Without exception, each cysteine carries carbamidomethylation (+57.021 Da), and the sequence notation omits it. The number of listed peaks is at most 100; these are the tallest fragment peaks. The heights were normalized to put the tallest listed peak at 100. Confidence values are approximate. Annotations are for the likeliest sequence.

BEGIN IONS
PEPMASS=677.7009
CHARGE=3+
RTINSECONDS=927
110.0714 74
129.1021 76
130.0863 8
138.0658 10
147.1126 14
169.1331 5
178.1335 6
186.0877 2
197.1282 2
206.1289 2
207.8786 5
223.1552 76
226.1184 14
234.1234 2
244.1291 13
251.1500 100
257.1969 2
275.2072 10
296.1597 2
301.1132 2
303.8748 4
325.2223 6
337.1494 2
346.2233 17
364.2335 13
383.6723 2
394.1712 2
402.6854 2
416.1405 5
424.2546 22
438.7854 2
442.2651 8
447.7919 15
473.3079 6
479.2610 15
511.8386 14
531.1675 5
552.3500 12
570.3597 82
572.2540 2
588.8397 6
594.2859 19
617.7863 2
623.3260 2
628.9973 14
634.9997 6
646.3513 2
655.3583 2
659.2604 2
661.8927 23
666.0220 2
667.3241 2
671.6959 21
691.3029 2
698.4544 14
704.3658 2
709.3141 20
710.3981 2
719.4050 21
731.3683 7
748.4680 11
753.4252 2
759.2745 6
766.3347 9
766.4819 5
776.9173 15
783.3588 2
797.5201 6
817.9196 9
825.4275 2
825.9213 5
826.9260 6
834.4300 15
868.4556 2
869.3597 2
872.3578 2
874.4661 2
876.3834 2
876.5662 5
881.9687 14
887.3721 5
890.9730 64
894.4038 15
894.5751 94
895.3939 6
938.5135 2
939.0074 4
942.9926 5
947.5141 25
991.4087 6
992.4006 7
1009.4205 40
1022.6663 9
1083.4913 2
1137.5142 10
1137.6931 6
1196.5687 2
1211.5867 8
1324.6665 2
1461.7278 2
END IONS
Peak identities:
m/z 147.1126: y(1) +K
m/z 275.2072: y(2) +K
m/z 473.3079: y(4) +PT
m/z 570.3597: y(5) +P
m/z 698.4544: y(6) +K
m/z 797.5201: y(7) +V
m/z 894.5751: y(8) +P
m/z 447.7919: y(8)²⁺
m/z 1022.6663: y(9) +K
m/z 511.8386: y(9)²⁺
m/z 1137.6931: y(10) +D
m/z 661.8927: y(12)²⁺ +GQ
m/z 719.4050: y(13)²⁺ +N(+0.98)
m/z 776.9173: y(14)²⁺ +D
m/z 834.4300: y(15)²⁺ +D
m/z 890.9730: y(16)²⁺ +L
m/z 947.5141: y(17)²⁺ +L
m/z 251.1500: b(2) +HL
m/z 364.2335: b(3) +L
m/z 479.2610: b(4) +D
m/z 594.2859: b(5) +D
m/z 709.3141: b(6) +N(+0.98)
m/z 766.3347: b(7) +G
m/z 383.6723: b(7)²⁺
m/z 1009.4205: b(9) +QD
m/z 1137.5142: b(10) +K
m/z 617.7863: b(11)²⁺ +P
m/z 667.3241: b(12)²⁺ +V
m/z 1461.7278: b(13) +K
m/z 731.3683: b(13)²⁺
m/z 942.9926: b(17)²⁺
m/z 129.1021: y(1)-H2O
m/z 130.0863: y(1)-NH3
m/z 257.1969: y(2)-H2O
m/z 552.3500: y(5)-H2O
m/z 876.5662: y(8)-H2O
m/z 438.7854: y(8)-H2O²⁺
m/z 710.3981: y(13)-H2O²⁺
m/z 825.4275: y(15)-H2O²⁺
m/z 825.9213: y(15)-NH3²⁺
m/z 881.9687: y(16)-H2O²⁺
m/z 938.5135: y(17)-H2O²⁺
m/z 939.0074: y(17)-NH3²⁺
m/z 346.2233: b(3)-H2O
m/z 691.3029: b(6)-H2O
m/z 876.3834: b(8)-H2O
m/z 991.4087: b(9)-H2O
m/z 992.4006: b(9)-NH3
m/z 223.1552: a(2)
m/z 671.6959: precursor-H2O³⁺
m/z 169.1331: internal PV-CO
m/z 186.0877: internal GQ
m/z 197.1282: internal PV
m/z 244.1291: internal DK
m/z 296.1597: internal PPT
m/z 301.1132: internal N(+0.98)GQ
m/z 325.2223: internal KPV
m/z 416.1405: internal DN(+0.98)GQ
m/z 424.2546: internal KPPT
m/z 110.0714: Imm-H
Ranked matches:
- HLLDDN(+0.98)GQDKPVKPPTKK (99%)
Mods: deamidation on N6
Elemental formula: C89H147N25O29
Mass error: +0.6 ppm
Intensity explained: 85%
Bond coverage: 16 of 17
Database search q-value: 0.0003
Measured neutral mass: 2030.081 Da

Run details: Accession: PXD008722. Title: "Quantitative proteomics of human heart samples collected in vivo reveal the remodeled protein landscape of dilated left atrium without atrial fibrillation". organism=Homo sapiens. Experimental condition: material: right atrium biopsy; clinical group: mitral valve regurgitation; fraction: 1. Protease: trypsin. Spectra from Q Exactive, fragmentation method HCD.